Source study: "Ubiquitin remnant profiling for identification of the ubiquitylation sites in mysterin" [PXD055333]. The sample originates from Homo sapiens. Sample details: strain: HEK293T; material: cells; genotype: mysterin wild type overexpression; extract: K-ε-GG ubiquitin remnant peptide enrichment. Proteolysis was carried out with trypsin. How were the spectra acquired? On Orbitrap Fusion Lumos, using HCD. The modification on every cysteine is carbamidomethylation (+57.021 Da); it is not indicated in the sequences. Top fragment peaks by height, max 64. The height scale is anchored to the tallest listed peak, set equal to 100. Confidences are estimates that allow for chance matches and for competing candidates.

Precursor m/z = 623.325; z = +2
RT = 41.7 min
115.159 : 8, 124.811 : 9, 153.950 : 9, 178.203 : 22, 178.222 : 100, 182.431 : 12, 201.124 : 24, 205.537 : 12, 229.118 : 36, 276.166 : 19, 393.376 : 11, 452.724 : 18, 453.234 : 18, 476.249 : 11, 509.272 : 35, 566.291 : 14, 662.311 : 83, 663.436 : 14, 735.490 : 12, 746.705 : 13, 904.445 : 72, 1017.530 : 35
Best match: DIIK[+114.0429]GEAETR
Confidence: 0.99
Matched intensity: 57%
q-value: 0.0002
Protein: Insulin receptor (INSR, P06213)
Location: 1044-1053
Species: Homo sapiens
Observed mass: 1244.635 Da
Residues the ladder does not order: D1-I2, G5-E6, A7-E8, T9-R10
Fragment annotation: 201.12 a2, 229.12 b2, 276.17 y2, 452.72 y7 2+, 476.25 y4, 509.27 y8 2+, 662.31 y6, 904.45 y7, 1017.53 y8